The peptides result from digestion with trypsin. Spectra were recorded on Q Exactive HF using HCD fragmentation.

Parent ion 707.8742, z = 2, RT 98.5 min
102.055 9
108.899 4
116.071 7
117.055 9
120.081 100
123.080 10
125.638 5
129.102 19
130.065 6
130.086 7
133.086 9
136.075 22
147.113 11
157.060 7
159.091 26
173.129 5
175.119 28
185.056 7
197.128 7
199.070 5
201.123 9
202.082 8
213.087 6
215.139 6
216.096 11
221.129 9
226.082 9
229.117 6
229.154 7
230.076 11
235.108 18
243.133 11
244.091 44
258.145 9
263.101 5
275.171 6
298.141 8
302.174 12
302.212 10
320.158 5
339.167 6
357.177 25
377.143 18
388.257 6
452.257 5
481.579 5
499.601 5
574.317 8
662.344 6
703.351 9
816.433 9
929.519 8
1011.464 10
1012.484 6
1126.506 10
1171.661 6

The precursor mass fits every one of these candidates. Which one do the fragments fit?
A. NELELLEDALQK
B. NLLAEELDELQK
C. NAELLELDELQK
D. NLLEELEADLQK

A
Number of matched b and y ions: 10 for A, 3 for B, 3 for C and 6 for D.

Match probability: 0.99
Fragment ions: [(102.055, "immonium E"), (129.102, "y1-H2O"), (130.086, "y1-NH3"), (147.113, "y1"), (216.096, "a2"), (226.082, "b2-H2O"), (244.091, "b2"), (258.145, "y2-NH3"), (275.171, "y2"), (339.167, "b3-H2O"), (357.177, "b3"), (388.257, "y3"), (574.317, "y5"), (703.351, "y6"), (816.433, "y7"), (929.519, "y8"), (1171.661, "y10")]